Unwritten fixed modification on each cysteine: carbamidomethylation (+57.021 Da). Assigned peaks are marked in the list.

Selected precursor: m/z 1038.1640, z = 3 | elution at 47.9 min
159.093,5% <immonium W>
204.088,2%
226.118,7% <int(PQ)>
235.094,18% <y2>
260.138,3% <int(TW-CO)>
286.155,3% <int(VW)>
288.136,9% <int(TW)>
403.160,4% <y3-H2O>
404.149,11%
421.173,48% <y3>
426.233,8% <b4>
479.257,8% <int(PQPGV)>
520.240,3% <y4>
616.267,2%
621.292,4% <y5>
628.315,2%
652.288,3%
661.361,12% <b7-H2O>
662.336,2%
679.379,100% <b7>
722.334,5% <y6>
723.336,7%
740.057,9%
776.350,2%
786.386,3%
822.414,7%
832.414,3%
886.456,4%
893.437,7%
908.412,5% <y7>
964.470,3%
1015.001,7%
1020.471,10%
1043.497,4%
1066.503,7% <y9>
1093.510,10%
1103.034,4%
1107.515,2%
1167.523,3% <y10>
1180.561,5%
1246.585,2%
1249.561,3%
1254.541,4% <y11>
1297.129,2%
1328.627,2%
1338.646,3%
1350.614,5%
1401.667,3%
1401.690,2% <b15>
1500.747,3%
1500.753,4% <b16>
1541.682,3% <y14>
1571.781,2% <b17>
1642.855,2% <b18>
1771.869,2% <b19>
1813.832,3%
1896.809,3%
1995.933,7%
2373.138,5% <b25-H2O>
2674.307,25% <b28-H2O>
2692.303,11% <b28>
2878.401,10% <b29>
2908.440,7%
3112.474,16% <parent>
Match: VTPQPGVPPEEAGAAVAAESSTGTWTTVWTD
Posterior probability: 99%
Mods: none; Monoisotopic mass: 3111.4673 Da; Matched intensity: 69%; Cleavages seen: 16 of 30; Precursor neutral mass: 3111.470 Da; Peptide ends: one end was not made by the enzyme; Order taken from the database: V1-Q4, P5-V7, P8-A15, G23-T24, T30-D31

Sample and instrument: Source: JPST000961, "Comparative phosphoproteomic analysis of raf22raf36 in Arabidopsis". The origin of the sample is Arabidopsis thaliana. The sample was digested using trypsin. Instrument = TripleTOF 5600.